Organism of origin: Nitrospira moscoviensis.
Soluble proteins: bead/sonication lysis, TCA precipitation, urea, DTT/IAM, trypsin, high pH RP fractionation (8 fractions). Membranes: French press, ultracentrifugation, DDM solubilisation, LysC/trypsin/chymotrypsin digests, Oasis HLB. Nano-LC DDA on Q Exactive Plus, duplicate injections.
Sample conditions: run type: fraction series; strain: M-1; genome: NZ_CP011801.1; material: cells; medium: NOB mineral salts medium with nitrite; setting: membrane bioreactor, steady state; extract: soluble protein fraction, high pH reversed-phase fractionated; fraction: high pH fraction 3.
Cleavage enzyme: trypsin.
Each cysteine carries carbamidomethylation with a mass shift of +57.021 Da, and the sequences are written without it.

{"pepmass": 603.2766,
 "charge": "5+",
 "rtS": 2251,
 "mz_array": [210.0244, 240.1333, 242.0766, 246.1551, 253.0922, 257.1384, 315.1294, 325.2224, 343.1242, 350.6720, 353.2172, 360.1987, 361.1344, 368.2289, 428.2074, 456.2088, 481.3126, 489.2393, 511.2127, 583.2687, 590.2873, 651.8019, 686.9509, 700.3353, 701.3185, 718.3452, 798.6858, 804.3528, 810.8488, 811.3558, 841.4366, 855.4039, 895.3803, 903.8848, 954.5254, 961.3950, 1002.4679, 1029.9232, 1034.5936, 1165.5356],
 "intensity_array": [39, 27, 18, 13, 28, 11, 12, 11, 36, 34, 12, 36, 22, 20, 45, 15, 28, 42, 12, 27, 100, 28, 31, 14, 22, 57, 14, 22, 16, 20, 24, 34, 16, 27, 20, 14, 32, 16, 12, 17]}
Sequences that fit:
1) DSGTIKPAAIHN[Deamidated]GEGTCHYFHQTENAR (0.98)
Chemical formula: C127H190N40O44S; Calculated mass: 3011.3580 Da; Precursor mass error: -3.8 ppm; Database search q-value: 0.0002; Protein match: Putative Nitrite oxidoreductase, alpha subunit (NITMOv2_4538, A0A0K2GJY5); Position in protein: 515-541; Taxon: Nitrospira moscoviensis; Precursor neutral mass: 3011.347 Da; Residues whose order the peaks leave open: D1-T4, I5-K6, P7-A9, G13-E14, G15-C17, A26-R27
Peak assignments: 590.2873 is y5, 718.3452 is y6, 428.2074 is y7 2+, 489.2393 is y4, 343.1242 is b4-H2O, 360.1987 is y3, 855.4039 is y7, 350.6720 is y6-H2O 2+, 1002.4679 is y8, 686.9509 is y17 3+, 253.0922 is int(HN[Deamidated]), 651.8019 is y10 2+, 903.8848 is y15 2+, 583.2687 is y9 2+, 240.1333 is int(PAA), 841.4366 is b9, 804.3528 is y21 3+, 701.3185 is y6-NH3, 361.1344 is b4, 954.5254 is b10, 811.3558 is y13 2+ isotope, 368.2289 is int(KPAA), 242.0766 is b3-H2O, 1165.5356 is y9, 810.8488 is y13 2+, 1029.9232 is y17 2+, 456.2088 is b5-H2O, 961.3950 is y16 2+, 700.3353 is y6-H2O, 246.1551 is y2, 353.2172 is int(PAAI), 315.1294 is int(ENA)